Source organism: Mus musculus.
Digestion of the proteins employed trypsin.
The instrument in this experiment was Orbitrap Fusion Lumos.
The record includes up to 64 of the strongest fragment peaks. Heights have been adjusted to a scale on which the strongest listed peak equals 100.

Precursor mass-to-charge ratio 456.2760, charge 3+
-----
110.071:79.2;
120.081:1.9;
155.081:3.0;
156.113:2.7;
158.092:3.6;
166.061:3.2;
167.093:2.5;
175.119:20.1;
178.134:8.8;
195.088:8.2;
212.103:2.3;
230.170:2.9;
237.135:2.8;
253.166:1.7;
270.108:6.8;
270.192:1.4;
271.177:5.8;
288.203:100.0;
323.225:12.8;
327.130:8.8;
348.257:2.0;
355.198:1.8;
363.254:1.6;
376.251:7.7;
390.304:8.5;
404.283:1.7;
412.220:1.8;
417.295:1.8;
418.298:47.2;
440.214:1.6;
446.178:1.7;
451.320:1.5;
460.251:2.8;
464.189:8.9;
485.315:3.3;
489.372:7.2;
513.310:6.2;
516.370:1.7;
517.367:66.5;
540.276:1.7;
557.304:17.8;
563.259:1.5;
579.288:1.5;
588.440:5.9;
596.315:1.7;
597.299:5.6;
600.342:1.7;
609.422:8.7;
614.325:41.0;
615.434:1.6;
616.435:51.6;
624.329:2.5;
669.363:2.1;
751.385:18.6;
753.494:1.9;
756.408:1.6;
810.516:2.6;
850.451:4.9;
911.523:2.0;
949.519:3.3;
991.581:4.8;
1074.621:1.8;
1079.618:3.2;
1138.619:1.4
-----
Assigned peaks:
mz,ion
175.12,y1
288.20,y2
460.25,y4
557.30,y5
614.33,y6
751.39,y7
850.45,y8
949.52,y9
418.30,b1
517.37,b2
616.44,b3
753.49,b4
810.52,b5
1079.62,b8
158.09,y1-NH3
270.19,y2-H2O
271.18,y2-NH3
540.28,y5-NH3
596.32,y6-H2O
597.30,y6-NH3
390.30,a1
489.37,a2
588.44,a3
155.08,internal GP
167.09,internal HG-CO
195.09,internal HG
212.10,internal GPG
237.14,internal VH
270.11,internal PGD
327.13,internal GPGD
110.07,H immonium
Top hit: (tmtpro)-LVVHGPGDIR (0.99)
PTMs: a TMTpro tag on the N-terminus; Precursor error: +0.6 ppm; Share of listed intensity explained: 83%; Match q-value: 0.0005; Precursor neutral mass: 1365.806 Da